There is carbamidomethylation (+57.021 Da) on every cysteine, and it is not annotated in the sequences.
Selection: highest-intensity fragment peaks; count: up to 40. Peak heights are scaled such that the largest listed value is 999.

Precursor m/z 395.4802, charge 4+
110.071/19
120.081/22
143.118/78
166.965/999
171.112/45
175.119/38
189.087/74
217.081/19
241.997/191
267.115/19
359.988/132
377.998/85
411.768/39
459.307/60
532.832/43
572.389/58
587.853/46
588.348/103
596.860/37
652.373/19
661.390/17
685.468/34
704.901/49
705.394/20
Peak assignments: y4 (459.307) | y5 +L (572.389) | y6 +L (685.468) | y7++ +H (411.768) | y9++ +LE (532.832) | y10++ +Q (596.860) | y11++ +E (661.390) | y12++ +S (704.901) | b2 +VA (171.112) | y10-H2O++ (587.853) | y10-NH3++ (588.348) | y11-H2O++ (652.373) | a2 (143.118) | immonium H (110.071)
Peptide call: VASEQLEHLLGVRK
Certainty: secure
Modified residues: none; Calculated mass: 1577.8889 Da; Explained intensity: 29%; Bond coverage: 8 of 13; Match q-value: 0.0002; Species: Pseudomonas putida; Measured neutral mass: 1577.892 Da; Residues whose order the peaks leave open: V1-A2, L6-E7, G11-K14

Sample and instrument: The biological source of the sample is Pseudomonas putida KT2440. Sample conditions: strain: PaW85 (KT2440 isogenic); material: whole cells; genotype: wild type; medium: M9 glucose + casamino acids; time: mid-log phase. Proteins were proteolysed with trypsin. The peptides were measured on LTQ Orbitrap XL.